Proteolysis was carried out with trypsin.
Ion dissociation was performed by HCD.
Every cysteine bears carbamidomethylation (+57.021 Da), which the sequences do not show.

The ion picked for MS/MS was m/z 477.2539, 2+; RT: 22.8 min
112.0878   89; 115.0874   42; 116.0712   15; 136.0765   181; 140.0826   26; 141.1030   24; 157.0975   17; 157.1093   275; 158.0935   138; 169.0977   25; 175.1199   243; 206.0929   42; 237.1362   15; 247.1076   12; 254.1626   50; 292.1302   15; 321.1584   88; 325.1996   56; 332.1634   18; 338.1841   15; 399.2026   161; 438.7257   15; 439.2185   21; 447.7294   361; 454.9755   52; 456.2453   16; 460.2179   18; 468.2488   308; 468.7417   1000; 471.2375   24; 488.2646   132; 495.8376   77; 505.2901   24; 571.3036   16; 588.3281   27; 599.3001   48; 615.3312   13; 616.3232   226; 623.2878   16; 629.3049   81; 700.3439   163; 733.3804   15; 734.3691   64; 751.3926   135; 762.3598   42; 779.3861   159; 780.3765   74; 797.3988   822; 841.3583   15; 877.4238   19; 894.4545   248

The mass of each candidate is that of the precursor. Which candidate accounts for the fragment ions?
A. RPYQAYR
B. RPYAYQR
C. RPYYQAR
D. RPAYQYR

Best fit: D
Matched b and y ion counts: 8 for A, 7 for B, 6 for C and 11 for D.

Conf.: 99%
Fragment ions: 468.7417 precursor-NH3++ | 797.3988 y6 | 468.2488 precursor-H2O++ | 157.1093 y1-H2O | 175.1199 y1 | 616.3232 b5 | 136.0765 immonium Y | 700.3439 y5 | 399.2026 y6++ | 779.3861 b6 | 158.0935 y1-NH3 | 751.3926 a6 | 488.2646 b4 | 112.0878 immonium R-NH3 | 321.1584 y2-NH3 | 629.3049 y4 | 780.3765 y6-NH3 | 325.1996 b3 | 254.1626 b2 | 599.3001 b5-NH3 | 762.3598 b6-NH3 | 588.3281 a5 | 169.0977 int(PA) | 471.2375 b4-NH3 | 141.1030 int(PA-CO) | 332.1634 int(PAY) | 460.2179 int(PAYQ) | 623.2878 int(PAYQY) | 338.1841 y2 | 292.1302 int(YQ) | 237.1362 b2-NH3